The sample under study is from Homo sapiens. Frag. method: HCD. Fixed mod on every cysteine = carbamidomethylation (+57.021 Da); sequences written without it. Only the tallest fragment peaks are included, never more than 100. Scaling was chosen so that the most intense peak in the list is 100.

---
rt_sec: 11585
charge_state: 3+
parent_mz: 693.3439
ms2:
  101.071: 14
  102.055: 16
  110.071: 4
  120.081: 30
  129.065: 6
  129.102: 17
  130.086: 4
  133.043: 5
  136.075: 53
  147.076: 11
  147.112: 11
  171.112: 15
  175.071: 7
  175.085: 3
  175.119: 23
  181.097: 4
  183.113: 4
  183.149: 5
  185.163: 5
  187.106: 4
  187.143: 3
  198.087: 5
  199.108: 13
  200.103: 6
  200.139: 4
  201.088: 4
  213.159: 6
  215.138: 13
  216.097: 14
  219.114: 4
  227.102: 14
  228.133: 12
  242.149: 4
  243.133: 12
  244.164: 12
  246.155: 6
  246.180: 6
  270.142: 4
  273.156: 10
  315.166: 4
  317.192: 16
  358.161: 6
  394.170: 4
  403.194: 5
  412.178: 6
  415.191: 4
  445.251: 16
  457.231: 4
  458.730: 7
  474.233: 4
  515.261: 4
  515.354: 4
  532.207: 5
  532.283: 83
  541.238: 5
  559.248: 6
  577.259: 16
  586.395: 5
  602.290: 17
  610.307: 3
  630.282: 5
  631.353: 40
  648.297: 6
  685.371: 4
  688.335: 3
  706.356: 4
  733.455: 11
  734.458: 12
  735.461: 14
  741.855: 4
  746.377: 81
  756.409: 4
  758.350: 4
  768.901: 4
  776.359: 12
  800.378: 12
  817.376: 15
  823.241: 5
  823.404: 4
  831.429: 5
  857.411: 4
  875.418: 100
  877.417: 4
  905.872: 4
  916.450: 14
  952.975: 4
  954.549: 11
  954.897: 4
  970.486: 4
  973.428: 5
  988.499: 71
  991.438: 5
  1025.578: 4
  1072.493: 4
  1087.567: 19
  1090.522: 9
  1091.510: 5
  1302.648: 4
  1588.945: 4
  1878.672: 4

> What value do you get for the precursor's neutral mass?
From (m/z − 1.00728) × 3 we get 2077.010 Da.

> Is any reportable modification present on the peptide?
No modification to report.

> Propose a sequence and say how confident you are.
1) SSPTGFAQSQVLEDVSQAAR (secure)

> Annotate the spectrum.
875.418 is y8; 532.283 is y5; 746.377 is y7; 988.499 is y9; 631.353 is y6; 120.081 is imm F; 175.119 is y1; 1087.567 is y10; 602.290 is internal PTGFAQ; 445.251 is y4; 102.055 is imm E; 577.259 is b6; 317.192 is y3; 171.112 is internal PT-CO; 216.097 is internal QS; 101.071 is imm Q; 199.108 is internal PT; 215.138 is internal LE-CO; 776.359 is b8; 228.133 is internal QV; 243.133 is internal LE; 147.076 is a2; 1090.522 is b11; 175.071 is b2; 648.297 is b7; 412.178 is b5-H2O; 246.155 is y2; 200.103 is internal AQ; 559.248 is b6-H2O; 358.161 is internal LED; 213.159 is internal VL; 403.194 is internal PTGF; 991.438 is b10; 185.163 is internal VL-CO; 198.087 is internal QS-H2O; 630.282 is b7-H2O; 973.428 is b10-H2O; 1072.493 is b11-H2O; 857.411 is y8-H2O; 515.261 is y5-NH3; 415.191 is internal AQSQ; 181.097 is internal PT-H2O; 200.139 is internal QV-CO; 315.166 is internal SQV; 970.486 is y9-H2O; 1302.648 is y12; 758.350 is b8-H2O; 457.231 is internal VLED; 474.233 is internal PTGFA; 187.106 is internal VS

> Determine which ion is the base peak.
At m/z 875.418: y8, corresponding to the last 8 residues (EDVSQAAR), charge 1+.

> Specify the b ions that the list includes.
b2, b6, b7, b8, b10 and b11.

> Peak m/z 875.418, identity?
The ion y8 accounts for m/z 875.418: the last 8 residues (EDVSQAAR), charge 1+.